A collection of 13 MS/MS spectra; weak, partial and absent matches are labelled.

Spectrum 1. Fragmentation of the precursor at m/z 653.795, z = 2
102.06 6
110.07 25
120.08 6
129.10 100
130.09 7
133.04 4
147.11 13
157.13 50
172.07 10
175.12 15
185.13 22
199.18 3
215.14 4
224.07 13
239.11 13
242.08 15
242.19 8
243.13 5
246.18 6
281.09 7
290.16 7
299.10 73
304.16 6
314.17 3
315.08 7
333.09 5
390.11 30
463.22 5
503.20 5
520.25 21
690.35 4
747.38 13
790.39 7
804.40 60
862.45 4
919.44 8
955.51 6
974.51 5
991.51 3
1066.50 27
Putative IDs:
1) (fo)-GSC(cam)GIGGGIGGGSSR | 75%
2) GS(fo)C(cam)GIGGGIGGGSSR | 10%
Too few site-determining ions to place the modification firmly.
Labelled peaks, assuming the first: {"imm(C(cam))": 133.04, "internal-GGG": 172.07, "y(1)": 175.12, "b(3)-H2O": 315.08, "b(3)": 333.09, "b(4)": 390.11, "y(5)": 463.22, "b(5)": 503.20, "y(6)": 520.25, "y(8)": 690.35, "y(9)": 747.38, "y(10)": 804.40, "y(12)": 974.51}

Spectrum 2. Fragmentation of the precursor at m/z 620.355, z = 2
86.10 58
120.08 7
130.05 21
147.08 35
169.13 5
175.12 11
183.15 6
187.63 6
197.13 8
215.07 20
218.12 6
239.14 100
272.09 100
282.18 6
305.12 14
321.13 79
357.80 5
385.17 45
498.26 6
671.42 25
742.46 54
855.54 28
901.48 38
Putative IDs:
1) (fo)-DAGLIAGLNVLR | 85%
PTMs: formylation on the N-terminus
Elemental formula: C54H94N16O17
Bond coverage: 6 of 11
Organism: Sordaria macrospora
Labelled peaks: {"imm(L/I)": 86.10, "y(1)": 175.12, "b(2)": 215.07, "b(3)": 272.09, "b(4)": 385.17, "b(5)": 498.26, "y(6)": 671.42, "y(7)": 742.46, "y(8)": 855.54}

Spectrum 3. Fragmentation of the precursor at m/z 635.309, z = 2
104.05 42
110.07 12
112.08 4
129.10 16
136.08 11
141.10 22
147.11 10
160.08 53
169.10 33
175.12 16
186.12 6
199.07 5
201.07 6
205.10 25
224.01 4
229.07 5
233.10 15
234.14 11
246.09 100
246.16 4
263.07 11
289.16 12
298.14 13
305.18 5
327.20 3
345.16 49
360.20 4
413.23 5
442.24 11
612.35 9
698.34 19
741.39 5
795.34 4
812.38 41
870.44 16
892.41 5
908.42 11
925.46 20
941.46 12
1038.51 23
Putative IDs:
1) MNVLNGGSHAGGR | 99%
PTMs: none
Elemental formula: C50H84N20O17S
Bond coverage: 7 of 12
Organism: Sordaria macrospora
Labelled peaks: {"imm(M)": 104.05, "imm(H)": 110.07, "y(1)": 175.12, "b(2)-NH3": 229.07, "b(2)": 246.09, "y(3)": 289.16, "internal-NVL": 327.20, "b(3)": 345.16, "y(4)": 360.20, "y(8)": 698.34, "y(9)-NH3": 795.34, "y(9)": 812.38, "b(9)-H2O": 892.41, "y(10)": 925.46}

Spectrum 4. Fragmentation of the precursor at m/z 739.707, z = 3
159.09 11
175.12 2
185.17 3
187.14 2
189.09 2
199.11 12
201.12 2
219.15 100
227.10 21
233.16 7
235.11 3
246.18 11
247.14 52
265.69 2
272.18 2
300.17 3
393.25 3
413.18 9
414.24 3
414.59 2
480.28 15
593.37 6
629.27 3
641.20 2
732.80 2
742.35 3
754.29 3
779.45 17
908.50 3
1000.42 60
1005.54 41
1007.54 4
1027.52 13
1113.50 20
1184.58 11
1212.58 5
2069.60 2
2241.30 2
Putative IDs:
1) VFITDDATDLVPEWLSFVK with a sodium ion in place of a proton (+21.982 Da); the site is not settled | 90%
Organism: Sordaria macrospora
Labelled peaks: {"imm(W)": 159.09, "internal-PE-CO": 199.11, "internal-LS": 201.12, "a(2)": 219.15, "internal-PE": 227.10, "internal-SF": 235.11, "y(2)": 246.18, "b(2)": 247.14, "internal-WL-CO": 272.18, "internal-WL": 300.17, "y(3)": 393.25, "internal-PEW": 413.18, "y(4)": 480.28, "y(5)": 593.37, "y(6)": 779.45, "y(7)": 908.50, "b(9)": 1000.42, "y(8)": 1005.54, "b(10)": 1113.50, "a(11)": 1184.58, "b(11)": 1212.58}

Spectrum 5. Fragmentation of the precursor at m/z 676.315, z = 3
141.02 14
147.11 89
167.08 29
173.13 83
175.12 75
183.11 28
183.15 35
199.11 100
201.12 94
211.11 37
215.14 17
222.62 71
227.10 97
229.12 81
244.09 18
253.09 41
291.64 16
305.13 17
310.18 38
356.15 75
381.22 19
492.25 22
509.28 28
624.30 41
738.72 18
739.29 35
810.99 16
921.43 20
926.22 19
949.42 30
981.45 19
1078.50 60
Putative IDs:
1) (fo)-TVEEDHPIPEEVDQAYK | 85%
PTMs: formylation on the N-terminus
Elemental formula: C88H131N21O34
Bond coverage: 9 of 16
Organism: Sordaria macrospora
Labelled peaks: {"y(1)": 147.11, "internal-PE-CO": 199.11, "a(2)": 201.12, "b(2)-H2O": 211.11, "internal-PE": 227.10, "b(2)": 229.12, "internal-DQ": 244.09, "internal-DH": 253.09, "y(2)": 310.18, "internal-PEE": 356.15, "y(3)": 381.22, "y(4)-NH3": 492.25, "y(4)": 509.28, "y(5)": 624.30, "b(6)": 739.29, "a(8)": 921.43, "b(8)": 949.42, "y(8)": 981.45, "y(9)": 1078.50}

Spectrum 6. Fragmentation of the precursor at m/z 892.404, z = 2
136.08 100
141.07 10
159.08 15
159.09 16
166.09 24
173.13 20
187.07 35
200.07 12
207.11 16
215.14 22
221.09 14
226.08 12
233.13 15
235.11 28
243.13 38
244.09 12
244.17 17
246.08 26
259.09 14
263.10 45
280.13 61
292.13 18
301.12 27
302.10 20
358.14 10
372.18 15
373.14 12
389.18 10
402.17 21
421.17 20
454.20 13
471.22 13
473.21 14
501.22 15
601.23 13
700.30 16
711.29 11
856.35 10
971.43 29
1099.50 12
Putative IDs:
1) IEEELGDNAIYAGENF | 90%
PTMs: none
Elemental formula: C78H114N18O30
Bond coverage: 7 of 15
Organism: Sordaria macrospora
Labelled peaks: {"imm(Y)": 136.08, "internal-GE-CO": 159.08, "y(1)": 166.09, "internal-GE": 187.07, "internal-YA-CO": 207.11, "a(2)": 215.14, "internal-EN-H2O": 226.08, "internal-YA": 235.11, "b(2)": 243.13, "internal-EN": 244.09, "internal-EE": 259.09, "y(2)-NH3": 263.10, "y(2)": 280.13, "internal-YAG": 292.13, "internal-DNA": 301.12, "internal-GDNA": 358.14, "b(3)": 372.18, "internal-YAGE": 421.17, "b(4)": 501.22, "y(6)": 700.30, "b(9)": 971.43}

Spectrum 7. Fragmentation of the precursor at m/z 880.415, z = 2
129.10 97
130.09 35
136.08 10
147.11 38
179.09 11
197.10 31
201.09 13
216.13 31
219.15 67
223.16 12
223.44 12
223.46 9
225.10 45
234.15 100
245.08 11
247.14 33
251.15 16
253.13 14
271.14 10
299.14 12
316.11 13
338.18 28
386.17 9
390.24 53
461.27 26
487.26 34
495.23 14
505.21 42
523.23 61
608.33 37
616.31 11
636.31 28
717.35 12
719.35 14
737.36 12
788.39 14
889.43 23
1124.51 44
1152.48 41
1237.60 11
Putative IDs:
1) (fo)-NGVSHLTANDDFAGVSK | 80%
Labelled peaks: {"y(1)-H2O": 129.10, "y(1)-NH3": 130.09, "y(1)": 147.11, "internal-SH-CO": 197.10, "y(2)-H2O": 216.13, "internal-HL-CO": 223.16, "internal-SH": 225.10, "y(2)": 234.15, "internal-HL": 251.15, "a(3)": 271.14, "b(3)": 299.14, "internal-SHL": 338.18, "b(4)": 386.17, "y(4)": 390.24, "y(5)": 461.27, "a(5)": 495.23, "b(5)-H2O": 505.21, "b(5)": 523.23, "y(6)": 608.33, "b(6)": 636.31, "b(7)-H2O": 719.35, "b(7)": 737.36, "y(11)": 1124.51, "b(11)": 1152.48, "y(12)": 1237.60}

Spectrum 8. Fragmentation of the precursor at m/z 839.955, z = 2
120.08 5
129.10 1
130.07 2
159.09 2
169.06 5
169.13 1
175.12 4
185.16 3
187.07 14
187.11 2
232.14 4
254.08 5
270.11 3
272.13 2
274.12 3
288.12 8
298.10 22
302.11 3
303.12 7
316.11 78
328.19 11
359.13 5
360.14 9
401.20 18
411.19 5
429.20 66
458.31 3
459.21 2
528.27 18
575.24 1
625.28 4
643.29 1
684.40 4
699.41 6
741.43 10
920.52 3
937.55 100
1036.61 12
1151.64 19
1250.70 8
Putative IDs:
1) (fo)-TGEIVDVPVGPELLGR | 85%
PTMs: formylation on the N-terminus
Elemental formula: C74H123N19O25
Bond coverage: 11 of 15
Organism: Sordaria macrospora
Labelled peaks: {"b(2)-H2O": 169.06, "y(1)": 175.12, "b(2)": 187.07, "y(2)": 232.14, "a(3)": 288.12, "b(3)-H2O": 298.10, "b(3)": 316.11, "internal-IVD": 328.19, "a(4)": 401.20, "b(4)-H2O": 411.19, "b(4)": 429.20, "y(4)": 458.31, "b(5)": 528.27, "b(6)-H2O": 625.28, "b(6)": 643.29, "y(6)": 684.40, "y(7)": 741.43, "y(9)-NH3": 920.52, "y(9)": 937.55, "y(10)": 1036.61, "y(11)": 1151.64, "y(12)": 1250.70}

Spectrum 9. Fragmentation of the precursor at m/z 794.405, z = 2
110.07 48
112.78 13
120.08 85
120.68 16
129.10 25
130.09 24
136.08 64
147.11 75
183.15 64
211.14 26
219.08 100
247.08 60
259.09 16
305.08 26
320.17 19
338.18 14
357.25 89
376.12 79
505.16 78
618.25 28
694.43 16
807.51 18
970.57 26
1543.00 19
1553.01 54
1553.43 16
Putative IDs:
1) (fo)-SMEEIYLHSLPIK | 75%
2) S(fo)MEEIYLHSLPIK | 10%
Too few site-determining ions to place the modification firmly.
Organism: Sordaria macrospora
Labelled peaks, assuming the first: {"imm(H)": 110.07, "y(1)-H2O": 129.10, "y(1)-NH3": 130.09, "imm(Y)": 136.08, "y(1)": 147.11, "internal-LP-CO": 183.15, "internal-LP": 211.14, "a(2)": 219.08, "b(2)": 247.08, "internal-EE": 259.09, "internal-LHS": 338.18, "y(3)": 357.25, "b(3)": 376.12, "b(4)": 505.16, "b(5)": 618.25, "y(6)": 694.43, "y(7)": 807.51, "y(8)": 970.57}

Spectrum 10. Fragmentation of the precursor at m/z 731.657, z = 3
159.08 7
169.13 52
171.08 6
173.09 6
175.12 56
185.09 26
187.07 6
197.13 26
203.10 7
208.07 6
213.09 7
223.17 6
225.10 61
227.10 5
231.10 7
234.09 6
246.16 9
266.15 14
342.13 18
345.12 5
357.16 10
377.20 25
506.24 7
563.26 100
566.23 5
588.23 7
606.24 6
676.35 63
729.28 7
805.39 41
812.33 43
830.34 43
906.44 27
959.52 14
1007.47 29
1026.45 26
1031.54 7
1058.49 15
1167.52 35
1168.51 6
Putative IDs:
1) SHPEDYTPVC(cam)TTELGEMAR | 99%
PTMs: carbamidomethylation on C10
Elemental formula: C91H141N25O34S2
Bond coverage: 14 of 18
Organism: Sordaria macrospora
Labelled peaks: {"internal-GE-CO": 159.08, "internal-PV-CO": 169.13, "y(1)": 175.12, "internal-TT-H2O": 185.09, "internal-GE": 187.07, "internal-PV": 197.13, "internal-TT": 203.10, "internal-TE-H2O": 213.09, "b(2)": 225.10, "internal-PE": 227.10, "internal-TE": 231.10, "y(2)": 246.16, "internal-PED": 342.13, "internal-PVC(cam)": 357.16, "y(3)": 377.20, "y(4)": 506.24, "y(5)": 563.26, "b(5)": 566.23, "y(6)": 676.35, "b(6)": 729.28, "y(7)": 805.39, "b(7)-H2O": 812.33, "b(7)": 830.34, "y(8)": 906.44, "y(9)": 1007.47, "b(9)": 1026.45, "y(10)": 1167.52}

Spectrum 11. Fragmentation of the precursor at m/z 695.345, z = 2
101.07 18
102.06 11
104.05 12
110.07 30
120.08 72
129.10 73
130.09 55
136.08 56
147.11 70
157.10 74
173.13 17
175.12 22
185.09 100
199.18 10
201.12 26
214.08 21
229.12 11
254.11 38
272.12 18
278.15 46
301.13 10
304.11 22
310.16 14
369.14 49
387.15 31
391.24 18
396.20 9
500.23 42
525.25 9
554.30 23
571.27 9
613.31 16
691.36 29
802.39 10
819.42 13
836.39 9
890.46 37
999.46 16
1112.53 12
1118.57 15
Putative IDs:
1) (fo)-GVSDLAQHYLMK | 85%
PTMs: formylation on the N-terminus
Elemental formula: C61H96N16O19S
Bond coverage: 10 of 11
Organism: Sordaria macrospora
Labelled peaks: {"imm(Q)": 101.07, "imm(M)": 104.05, "imm(H)": 110.07, "y(1)-H2O": 129.10, "y(1)-NH3": 130.09, "imm(Y)": 136.08, "y(1)": 147.11, "a(2)": 157.10, "b(2)": 185.09, "internal-DL-CO": 201.12, "internal-DL": 229.12, "b(3)-H2O": 254.11, "b(3)": 272.12, "y(2)": 278.15, "internal-HY": 301.13, "b(4)-H2O": 369.14, "b(4)": 387.15, "y(3)": 391.24, "b(5)": 500.23, "y(4)": 554.30, "b(6)": 571.27, "y(5)": 691.36, "y(6)-NH3": 802.39, "y(6)": 819.42, "b(8)": 836.39, "y(7)": 890.46, "b(9)": 999.46, "b(10)": 1112.53, "y(9)": 1118.57}

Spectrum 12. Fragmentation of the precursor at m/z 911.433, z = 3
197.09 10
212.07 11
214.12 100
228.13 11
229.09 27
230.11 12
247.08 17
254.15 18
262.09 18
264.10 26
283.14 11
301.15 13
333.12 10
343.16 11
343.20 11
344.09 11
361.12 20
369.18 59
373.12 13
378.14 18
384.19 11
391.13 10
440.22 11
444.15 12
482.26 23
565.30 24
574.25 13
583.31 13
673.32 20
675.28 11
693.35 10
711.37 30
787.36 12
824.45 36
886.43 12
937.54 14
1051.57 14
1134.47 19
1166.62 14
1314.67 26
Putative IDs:
1) NVSTGDVNVEM(ox)NAAPGVDLTQLLNNM | 90%
PTMs: oxidation on M11
Elemental formula: C112H186N32O43S2
Bond coverage: 9 of 25
Organism: Homo sapiens
Labelled peaks: {"b(2)-NH3": 197.09, "b(2)": 214.12, "internal-LN": 228.13, "internal-NN": 229.09, "internal-TQ": 230.11, "y(2)-NH3": 247.08, "internal-PGV": 254.15, "internal-M(ox)N": 262.09, "y(2)": 264.10, "b(3)-H2O": 283.14, "b(3)": 301.15, "internal-M(ox)NA": 333.12, "internal-NVE": 343.16, "internal-LTQ": 343.20, "y(3)-NH3": 361.12, "internal-PGVD": 369.18, "internal-EM(ox)N-H2O": 373.12, "y(3)": 378.14, "b(4)-H2O": 384.19, "internal-EM(ox)N": 391.13, "internal-PGVDL": 482.26, "b(6)": 574.25, "internal-PGVDLT": 583.31, "b(7)": 673.32, "b(8)": 787.36, "b(9)": 886.43, "y(12)": 1314.67}

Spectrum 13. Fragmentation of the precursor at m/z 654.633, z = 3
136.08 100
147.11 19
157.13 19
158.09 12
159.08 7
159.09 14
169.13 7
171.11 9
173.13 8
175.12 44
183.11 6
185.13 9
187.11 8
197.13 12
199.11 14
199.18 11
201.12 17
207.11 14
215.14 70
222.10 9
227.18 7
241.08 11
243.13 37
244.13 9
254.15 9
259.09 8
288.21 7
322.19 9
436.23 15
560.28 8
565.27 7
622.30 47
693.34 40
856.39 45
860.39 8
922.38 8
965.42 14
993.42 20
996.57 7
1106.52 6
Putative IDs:
1) IEEELGDNAIYAGENFR plus a sodium ion in place of a proton (+21.982 Da), site not determined | 90%
Organism: Sordaria macrospora
Labelled peaks: {"imm(Y)": 136.08, "internal-AI-CO": 157.13, "y(1)-NH3": 158.09, "internal-LG": 171.11, "y(1)": 175.12, "internal-AI": 185.13, "a(2)": 215.14, "internal-EE-H2O": 241.08, "b(2)": 243.13, "internal-EE": 259.09, "y(2)": 322.19, "y(3)": 436.23, "y(4)": 565.27, "y(5)": 622.30, "y(6)": 693.34, "y(7)": 856.39, "y(15)^2": 860.39, "b(8)": 922.38, "a(9)": 965.42, "b(9)": 993.42}

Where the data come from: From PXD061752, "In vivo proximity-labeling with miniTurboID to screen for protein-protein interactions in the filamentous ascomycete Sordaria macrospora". Organism: Sordaria macrospora. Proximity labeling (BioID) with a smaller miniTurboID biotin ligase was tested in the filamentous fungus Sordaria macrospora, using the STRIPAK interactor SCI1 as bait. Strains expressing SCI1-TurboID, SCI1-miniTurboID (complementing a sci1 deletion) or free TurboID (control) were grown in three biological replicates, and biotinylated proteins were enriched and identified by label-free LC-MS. Protease: trypsin. The instrument was Q Exactive HF. Fragments with a clear isotope pattern were recalculated as singly charged ions.